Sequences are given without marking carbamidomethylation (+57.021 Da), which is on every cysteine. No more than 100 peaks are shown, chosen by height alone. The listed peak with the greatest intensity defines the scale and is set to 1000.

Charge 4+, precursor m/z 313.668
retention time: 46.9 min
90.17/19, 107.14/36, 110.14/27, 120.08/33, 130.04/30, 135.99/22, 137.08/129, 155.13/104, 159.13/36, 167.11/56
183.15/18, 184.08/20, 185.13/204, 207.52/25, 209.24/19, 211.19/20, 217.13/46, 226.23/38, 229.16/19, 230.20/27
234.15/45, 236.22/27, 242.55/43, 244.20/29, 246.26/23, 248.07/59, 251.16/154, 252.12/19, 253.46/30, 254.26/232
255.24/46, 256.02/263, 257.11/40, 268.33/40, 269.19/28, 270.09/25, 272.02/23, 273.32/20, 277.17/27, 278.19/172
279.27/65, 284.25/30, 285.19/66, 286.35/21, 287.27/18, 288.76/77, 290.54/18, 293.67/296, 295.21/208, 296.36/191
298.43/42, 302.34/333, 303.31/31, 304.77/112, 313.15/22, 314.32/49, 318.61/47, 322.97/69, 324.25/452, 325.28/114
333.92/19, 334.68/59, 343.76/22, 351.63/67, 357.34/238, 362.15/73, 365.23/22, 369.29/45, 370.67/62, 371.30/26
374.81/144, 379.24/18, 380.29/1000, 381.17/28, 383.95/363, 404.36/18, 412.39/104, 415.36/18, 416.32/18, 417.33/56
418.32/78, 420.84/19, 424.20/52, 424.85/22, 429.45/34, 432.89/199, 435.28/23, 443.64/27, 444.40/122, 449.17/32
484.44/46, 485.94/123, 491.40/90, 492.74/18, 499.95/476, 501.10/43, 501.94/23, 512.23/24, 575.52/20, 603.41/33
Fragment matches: 155.13: y1, 254.26: y2, 417.33: y3, 603.41: y4, 302.34: y4(2+), 444.40: y6(2+), 380.29: y8(3+), 251.16: b2, 365.23: b3, 512.23: b4, 499.95: b7(2+), 137.08: y1-H2O, 110.14: imm. H, 120.08: imm. F, 135.99: imm. Y, 159.13: imm. W
Hits:
1. LHNFHWYVK[Label:13C(6)15N(2)], confident, 99%
Formula: C56[13C]6H82N14[15N]2O12
Measured neutral mass: 1250.643 Da
Order not shown by the fragments: none

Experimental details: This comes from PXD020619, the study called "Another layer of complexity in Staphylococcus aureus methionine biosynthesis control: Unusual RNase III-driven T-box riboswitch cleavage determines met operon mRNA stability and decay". Organism of origin: Staphylococcus aureus subsp. aureus str. Newman. The digest was prepared with trypsin. Tandem mass spectra were obtained by CID. Fragment masses are of low resolution, good to about 0.5 m/z.